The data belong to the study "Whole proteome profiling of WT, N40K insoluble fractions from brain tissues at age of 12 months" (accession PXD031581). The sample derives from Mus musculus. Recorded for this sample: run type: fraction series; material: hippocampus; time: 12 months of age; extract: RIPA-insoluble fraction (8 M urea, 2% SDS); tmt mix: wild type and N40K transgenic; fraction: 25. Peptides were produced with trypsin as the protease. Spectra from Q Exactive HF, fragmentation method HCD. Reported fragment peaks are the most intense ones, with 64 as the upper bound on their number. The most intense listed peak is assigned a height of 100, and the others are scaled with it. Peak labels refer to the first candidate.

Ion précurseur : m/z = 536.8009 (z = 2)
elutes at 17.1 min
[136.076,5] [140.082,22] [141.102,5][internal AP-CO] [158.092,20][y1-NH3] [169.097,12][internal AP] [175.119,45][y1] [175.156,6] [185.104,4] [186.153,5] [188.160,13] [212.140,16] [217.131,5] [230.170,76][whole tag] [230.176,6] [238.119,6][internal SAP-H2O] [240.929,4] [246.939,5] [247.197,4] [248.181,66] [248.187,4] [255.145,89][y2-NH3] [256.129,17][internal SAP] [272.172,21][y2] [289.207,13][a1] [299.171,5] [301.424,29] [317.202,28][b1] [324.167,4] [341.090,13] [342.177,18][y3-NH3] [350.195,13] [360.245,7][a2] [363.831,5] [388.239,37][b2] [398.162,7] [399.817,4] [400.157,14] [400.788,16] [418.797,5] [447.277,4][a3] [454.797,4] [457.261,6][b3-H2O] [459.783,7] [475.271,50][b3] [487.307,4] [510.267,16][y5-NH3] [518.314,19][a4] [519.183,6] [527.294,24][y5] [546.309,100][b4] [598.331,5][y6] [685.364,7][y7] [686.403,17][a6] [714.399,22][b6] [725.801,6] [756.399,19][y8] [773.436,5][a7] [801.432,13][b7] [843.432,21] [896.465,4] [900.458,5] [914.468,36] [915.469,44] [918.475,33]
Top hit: (+229.16)-SASAPASPR (99%)
PTMs: a TMT 6/10/11-plex tag on the N-terminus; Formula: C42[13C]4H78N13[15N]O15; Calculated monoisotopic mass: 1071.5876 Da; Precursor mass error: -0.3 ppm; Backbone bonds with an ion: 7 of 8; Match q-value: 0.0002; From protein: Catenin delta-2 (Ctnnd2, O35927); Residues: 1092-1100; Order not fixed by the main ion series: P5-A6